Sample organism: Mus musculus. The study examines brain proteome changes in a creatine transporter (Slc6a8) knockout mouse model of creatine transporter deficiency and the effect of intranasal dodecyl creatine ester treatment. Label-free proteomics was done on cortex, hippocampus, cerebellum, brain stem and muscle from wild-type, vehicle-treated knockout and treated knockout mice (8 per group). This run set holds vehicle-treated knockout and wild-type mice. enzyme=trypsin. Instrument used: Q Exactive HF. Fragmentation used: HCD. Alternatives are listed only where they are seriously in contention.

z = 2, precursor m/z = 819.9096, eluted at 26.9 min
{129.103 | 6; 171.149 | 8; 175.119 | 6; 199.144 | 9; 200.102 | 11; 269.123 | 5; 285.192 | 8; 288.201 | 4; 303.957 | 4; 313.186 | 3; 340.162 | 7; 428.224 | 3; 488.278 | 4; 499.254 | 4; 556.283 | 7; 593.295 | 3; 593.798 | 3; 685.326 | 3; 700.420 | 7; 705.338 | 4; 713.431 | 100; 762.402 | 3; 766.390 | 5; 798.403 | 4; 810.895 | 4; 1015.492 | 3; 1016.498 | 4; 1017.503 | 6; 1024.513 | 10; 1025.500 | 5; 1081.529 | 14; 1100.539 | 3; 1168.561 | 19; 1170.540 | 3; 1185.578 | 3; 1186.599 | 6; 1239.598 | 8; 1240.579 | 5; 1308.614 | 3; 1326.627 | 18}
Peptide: AGAISASGPELEGAGHSK - very high, 99%
Mods: none
Matched intensity: 37%
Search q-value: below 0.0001
Protein: AHNAK nucleoprotein (Ahnak, E9Q616)
Taxon: Mus musculus
Precursor neutral mass: 1637.805 Da
Residues whose order the peaks leave open: A1-A3, P9-E10, G15-K18
Annotation: 1168.561 -> y12; 1326.627 -> y14; 1081.529 -> y11; 200.102 -> b3; 1024.513 -> y10; 1239.598 -> y13; 285.192 -> a4; 556.283 -> y6; 129.103 -> y1-H2O; 499.254 -> y5; 810.895 -> prec-H2O^2; 798.403 -> y8; 428.224 -> y4; 685.326 -> y7; 313.186 -> b4; 1308.614 -> y14-H2O